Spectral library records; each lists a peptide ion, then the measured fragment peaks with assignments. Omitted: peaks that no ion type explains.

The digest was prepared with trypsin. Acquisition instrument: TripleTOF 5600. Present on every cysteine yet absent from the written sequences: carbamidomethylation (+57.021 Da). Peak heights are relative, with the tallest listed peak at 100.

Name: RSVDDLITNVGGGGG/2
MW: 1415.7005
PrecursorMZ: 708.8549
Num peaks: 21
190.082 14 y3
247.100 14 y4
304.127 40 y5
403.193 17 y6
517.241 17 y7
557.300 14 b10++
573.260 72 b5
601.260 17 y8-NH3
618.296 21 y8
642.838 21 b13++
686.337 69 b6
700.352 5 parent-NH3++
799.428 100 b7
882.465 24 b8-H2O
900.472 17 b8
996.500 10 b9-H2O
1014.516 79 b9
1113.596 91 b10
1153.590 10 b11-NH3
1170.619 35 b11
1227.611 24 b12
Posterior probability: 99%